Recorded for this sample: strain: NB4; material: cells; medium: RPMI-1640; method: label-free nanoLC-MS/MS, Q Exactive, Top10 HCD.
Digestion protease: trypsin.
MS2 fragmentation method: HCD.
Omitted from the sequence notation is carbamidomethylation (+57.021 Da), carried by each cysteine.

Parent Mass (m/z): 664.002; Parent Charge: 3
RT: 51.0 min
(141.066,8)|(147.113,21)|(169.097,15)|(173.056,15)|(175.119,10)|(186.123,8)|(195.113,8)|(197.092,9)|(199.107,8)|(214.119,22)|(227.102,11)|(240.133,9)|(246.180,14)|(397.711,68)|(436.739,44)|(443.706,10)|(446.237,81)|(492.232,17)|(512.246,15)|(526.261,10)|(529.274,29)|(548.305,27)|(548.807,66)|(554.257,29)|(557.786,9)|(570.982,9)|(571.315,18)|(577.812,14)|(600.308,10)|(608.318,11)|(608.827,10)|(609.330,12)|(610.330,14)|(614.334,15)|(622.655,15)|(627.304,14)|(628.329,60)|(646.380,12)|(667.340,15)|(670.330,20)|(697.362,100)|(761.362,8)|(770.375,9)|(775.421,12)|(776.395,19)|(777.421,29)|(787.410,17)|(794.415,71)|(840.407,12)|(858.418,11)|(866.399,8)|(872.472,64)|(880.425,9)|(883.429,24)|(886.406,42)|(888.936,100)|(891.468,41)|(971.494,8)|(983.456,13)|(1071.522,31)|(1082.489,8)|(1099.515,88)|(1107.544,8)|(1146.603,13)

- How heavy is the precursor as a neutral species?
  1988.984 Da [(m/z − 1.00728) × 3].

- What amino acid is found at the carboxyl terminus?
  That is arginine (R).

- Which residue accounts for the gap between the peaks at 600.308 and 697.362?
  A difference of 97.054 is observed; it matches proline (P), residue mass 97.053.

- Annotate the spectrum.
  internal PA	169.097
internal GD	173.056
y1	175.119
a2	186.123
internal PP	195.113
b2-NH3	197.092
internal EP-CO	199.107
b2	214.119
internal EP	227.102
y8²⁺	397.711
y9²⁺	446.237
y5-NH3	512.246
y5	529.274
y6	600.308
b5	614.334
internal PFRPGD	670.330
y7	697.362
y8	794.415
y16²⁺	840.407
y17-NH3²⁺	880.425
y17²⁺	888.936
y9	891.468
a10	1071.522
b10-NH3	1082.489
b10	1099.515
y11	1107.544

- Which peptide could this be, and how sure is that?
  VNPFRPGDSEPPPAPGAQ[Deamidated]R
Conf.: 90%

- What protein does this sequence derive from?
  Zyxin (ZYX, Q15942), residues 36 to 54.

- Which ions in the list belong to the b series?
  b2, b5 and b10.